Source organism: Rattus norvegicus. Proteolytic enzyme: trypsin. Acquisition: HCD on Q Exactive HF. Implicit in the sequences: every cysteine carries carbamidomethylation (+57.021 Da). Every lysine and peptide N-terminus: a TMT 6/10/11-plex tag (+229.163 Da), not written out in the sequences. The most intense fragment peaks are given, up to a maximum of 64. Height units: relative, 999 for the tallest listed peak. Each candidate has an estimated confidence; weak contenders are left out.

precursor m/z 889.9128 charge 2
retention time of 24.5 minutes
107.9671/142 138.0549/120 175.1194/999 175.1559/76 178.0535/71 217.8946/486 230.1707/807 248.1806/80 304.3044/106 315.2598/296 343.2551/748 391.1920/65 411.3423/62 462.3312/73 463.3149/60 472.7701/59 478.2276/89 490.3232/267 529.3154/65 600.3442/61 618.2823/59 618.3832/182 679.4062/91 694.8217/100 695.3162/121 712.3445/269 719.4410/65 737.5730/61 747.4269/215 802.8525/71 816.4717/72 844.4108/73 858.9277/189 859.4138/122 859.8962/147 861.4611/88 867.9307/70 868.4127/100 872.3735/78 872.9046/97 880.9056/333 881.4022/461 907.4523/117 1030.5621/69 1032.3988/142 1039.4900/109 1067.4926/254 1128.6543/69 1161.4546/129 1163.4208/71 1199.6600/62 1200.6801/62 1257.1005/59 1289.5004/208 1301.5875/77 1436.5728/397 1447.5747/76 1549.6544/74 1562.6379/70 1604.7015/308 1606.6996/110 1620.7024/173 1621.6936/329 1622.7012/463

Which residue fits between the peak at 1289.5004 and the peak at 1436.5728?
Difference 147.0724, in line with phenylalanine (F) (residue mass 147.0684).

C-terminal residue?
The residue is arginine (R).

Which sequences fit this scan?
1) LFQECCPHSTDR [99%]

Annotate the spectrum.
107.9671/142 [?] 138.0549/120 [?] 175.1194/999 [y1] 175.1559/76 [?] 178.0535/71 [?] 217.8946/486 [?] 230.1707/807 [intact tag] 248.1806/80 [?] 304.3044/106 [?] 315.2598/296 [a1] 343.2551/748 [b1] 391.1920/65 [y3] 411.3423/62 [?] 462.3312/73 [a2] 463.3149/60 [?] 472.7701/59 [?] 478.2276/89 [y4] 490.3232/267 [b2] 529.3154/65 [?] 600.3442/61 [?] 618.2823/59 [?] 618.3832/182 [b3] 679.4062/91 [?] 694.8217/100 [b9 2+] 695.3162/121 [y6-NH3] 712.3445/269 [y6] 719.4410/65 [?] 737.5730/61 [?] 747.4269/215 [b4] 802.8525/71 [b11 2+] 816.4717/72 [?] 844.4108/73 [?] 858.9277/189 [?] 859.4138/122 [?] 859.8962/147 [?] 861.4611/88 [?] 867.9307/70 [?] 868.4127/100 [?] 872.3735/78 [y7] 872.9046/97 [?] 880.9056/333 [parent-H2O 2+] 881.4022/461 [parent-NH3 2+] 907.4523/117 [b5] 1030.5621/69 [?] 1032.3988/142 [y8] 1039.4900/109 [a6] 1067.4926/254 [b6] 1128.6543/69 [?] 1161.4546/129 [y9] 1163.4208/71 [?] 1199.6600/62 [?] 1200.6801/62 [?] 1257.1005/59 [?] 1289.5004/208 [y10] 1301.5875/77 [b8] 1436.5728/397 [y11] 1447.5747/76 [?] 1549.6544/74 [?] 1562.6379/70 [?] 1604.7015/308 [b11] 1606.6996/110 [?] 1620.7024/173 [?] 1621.6936/329 [?] 1622.7012/463 [?]

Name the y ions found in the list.
y1, y3, y4, y6, y7, y8, y9, y10 and y11.

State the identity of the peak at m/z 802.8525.
The ion b11 2+ accounts for m/z 802.8525: the first 11 residues (LFQECCPHSTD), charge 2+.

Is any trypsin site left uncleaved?
None were missed.

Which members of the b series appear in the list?
b1, b2, b3, b4, b5, b6, b8, b9 and b11.